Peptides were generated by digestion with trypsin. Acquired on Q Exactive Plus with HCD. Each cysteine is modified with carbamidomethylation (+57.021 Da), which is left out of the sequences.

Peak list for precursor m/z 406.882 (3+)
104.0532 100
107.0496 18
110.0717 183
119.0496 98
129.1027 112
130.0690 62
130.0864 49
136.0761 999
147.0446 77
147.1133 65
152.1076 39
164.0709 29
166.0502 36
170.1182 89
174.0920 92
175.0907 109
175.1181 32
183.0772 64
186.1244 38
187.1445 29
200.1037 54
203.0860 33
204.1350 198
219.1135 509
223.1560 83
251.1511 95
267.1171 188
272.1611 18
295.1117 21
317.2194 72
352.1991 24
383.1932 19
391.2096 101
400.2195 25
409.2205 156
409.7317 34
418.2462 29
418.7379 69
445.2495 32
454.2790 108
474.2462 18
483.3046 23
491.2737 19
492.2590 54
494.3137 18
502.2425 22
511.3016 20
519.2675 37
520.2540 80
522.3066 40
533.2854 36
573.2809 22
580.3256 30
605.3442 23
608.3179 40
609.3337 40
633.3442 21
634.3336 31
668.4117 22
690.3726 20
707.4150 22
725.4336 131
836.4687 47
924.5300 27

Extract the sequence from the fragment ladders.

The precursor's neutral mass is 1217.624 Da, given m/z 406.882 and charge 3+.

y series, C-terminal residue first, counted from water plus a proton (19.018):
y1 147.1133: +128.0955 = K
y2 204.1350: +57.0217 = G
y3 317.2194: +113.0844 = L/I
y4 454.2790: +137.0596 = H
y 668.4117: +214.1327 = tentatively L/I + T, order unknown
y 725.4336: +57.0219 = G
y 924.5300: +199.0964 = tentatively A + Q, order unknown
From the last y ion up to MH+: 294.10 = tentatively F + M(+15.99), or M + Y, order unknown

Combined: [294.10 Da][199.0964 Da]G[214.1327 Da]HLGK. These steps give only the mass of each gap. Read L as L or I.

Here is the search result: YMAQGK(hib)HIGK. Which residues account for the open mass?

YM weighs 294.104, for the gap of 294.10.
AQ weighs 199.096, for the gap of 199.0964.
K(hib) weighs 214.132, for the gap of 214.1327.
Whole peptide: calculated 1217.623 Da, measured 1217.624.

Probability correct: 90%
Peak assignments: 104.05 imm(M); 110.07 imm(H); 129.10 y1-H2O+; 130.09 y1-NH3+; 136.08 imm(Y); 147.11 y1+; 175.09 internal MA-CO; 186.12 y2-H2O+; 200.10 internal AQ; 203.09 internal MA; 204.14 y2+; 223.16 internal HI-CO; 251.15 internal HI; 267.12 a2+; 272.16 internal GK(hib); 295.11 b2+; 317.22 y3+; 352.20 internal K(hib)H; 400.22 internal QGK(hib); 409.22 internal GK(hib)H; 418.74 y7-NH3++; 454.28 y4+; 522.31 internal GK(hib)HI; 668.41 y5+; 725.43 y6+; 836.47 y7-NH3+; 924.53 y8+